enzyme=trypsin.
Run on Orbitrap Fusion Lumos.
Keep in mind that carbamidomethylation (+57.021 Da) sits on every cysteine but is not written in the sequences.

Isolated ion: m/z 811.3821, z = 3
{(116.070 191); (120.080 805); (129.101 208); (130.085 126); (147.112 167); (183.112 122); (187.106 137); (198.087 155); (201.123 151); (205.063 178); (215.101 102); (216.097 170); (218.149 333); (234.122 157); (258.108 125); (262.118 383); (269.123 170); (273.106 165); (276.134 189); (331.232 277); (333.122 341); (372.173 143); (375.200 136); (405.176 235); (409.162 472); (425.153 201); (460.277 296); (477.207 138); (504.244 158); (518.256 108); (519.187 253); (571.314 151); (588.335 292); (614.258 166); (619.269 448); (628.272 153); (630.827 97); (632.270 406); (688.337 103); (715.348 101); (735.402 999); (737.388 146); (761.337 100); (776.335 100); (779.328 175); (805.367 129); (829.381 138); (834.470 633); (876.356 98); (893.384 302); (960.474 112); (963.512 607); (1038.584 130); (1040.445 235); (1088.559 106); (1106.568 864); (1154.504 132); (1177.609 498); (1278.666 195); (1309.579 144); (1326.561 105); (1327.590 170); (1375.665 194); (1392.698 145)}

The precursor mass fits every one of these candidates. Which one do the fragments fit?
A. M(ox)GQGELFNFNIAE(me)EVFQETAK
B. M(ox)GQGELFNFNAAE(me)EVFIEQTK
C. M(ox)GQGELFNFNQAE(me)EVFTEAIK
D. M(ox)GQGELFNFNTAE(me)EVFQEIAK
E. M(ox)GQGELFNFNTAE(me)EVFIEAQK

Option D: M(ox)GQGELFNFNTAE(me)EVFQEIAK.

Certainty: high, 90%
Peak labels:
m/z 147.11: y1 +K
m/z 218.15: y2 +A
m/z 331.23: y3 +I
m/z 460.28: y4 +E
m/z 588.34: y5 +Q
m/z 735.40: y6 +F
m/z 834.47: y7 +V
m/z 963.51: y8 +E
m/z 1106.57: y9 +E(me)
m/z 1177.61: y10 +A
m/z 1278.67: y11 +T
m/z 1392.70: y12 +N
m/z 205.06: b2 +M(ox)G
m/z 333.12: b3 +Q
m/z 519.19: b5 +GE
m/z 632.27: b6 +L
m/z 779.33: b7 +F
m/z 893.38: b8 +N
m/z 1040.45: b9 +F
m/z 1154.50: b10 +N
m/z 1326.56: b12 +TA
m/z 129.10: y1-H2O
m/z 130.09: y1-NH3
m/z 201.12: y2-NH3
m/z 571.31: y5-NH3
m/z 1088.56: y9-H2O
m/z 630.83: y11-H2O++
m/z 1375.67: y12-NH3
m/z 688.34: y12-NH3++
m/z 269.12: b3-CH4SO
m/z 614.26: b6-H2O
m/z 761.34: b7-H2O
m/z 829.38: b8-CH4SO
m/z 876.36: b8-NH3
m/z 187.11: int(AE(me)-CO)
m/z 198.09: int(NT-H2O)
m/z 215.10: int(AE(me))
m/z 216.10: int(NT)
m/z 234.12: int(FN-CO)
m/z 258.11: int(QE)
m/z 262.12: int(FN)
m/z 273.11: int(E(me)E)
m/z 276.13: int(FQ)
m/z 372.17: int(E(me)EV)
m/z 375.20: int(LFN)
m/z 405.18: int(FQE)
m/z 477.21: int(NFNT)
m/z 504.24: int(ELFN)
m/z 518.26: int(FQEI)
m/z 120.08: Imm-F